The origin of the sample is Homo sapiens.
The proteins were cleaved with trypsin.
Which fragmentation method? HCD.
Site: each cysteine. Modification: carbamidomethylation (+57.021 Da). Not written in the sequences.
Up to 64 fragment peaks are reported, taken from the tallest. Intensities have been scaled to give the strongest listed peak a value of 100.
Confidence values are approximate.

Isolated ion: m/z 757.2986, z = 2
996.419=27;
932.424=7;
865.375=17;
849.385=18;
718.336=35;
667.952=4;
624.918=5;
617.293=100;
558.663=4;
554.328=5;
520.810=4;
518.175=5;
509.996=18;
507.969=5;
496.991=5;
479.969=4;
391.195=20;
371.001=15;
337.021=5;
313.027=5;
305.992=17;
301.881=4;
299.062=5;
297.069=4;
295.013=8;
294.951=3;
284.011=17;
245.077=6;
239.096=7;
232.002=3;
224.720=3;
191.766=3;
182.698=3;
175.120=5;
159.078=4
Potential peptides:
1. ASDDEM(+15.99)MTPESER 65%
2. ASDDEMM(+15.99)TPESER 35%
Protein match: Zinc finger and BTB domain-containing protein 18 (ZBTB18, Q99592)
Neutral mass: 1512.583 Da
Annotation (top candidate):
b2 159.08
y1 175.12
internal-DE 245.08
y3 391.20
b5 518.18
y5 617.29
y6 718.34
y7 849.39
y8-CH4SO 932.42
y8 996.42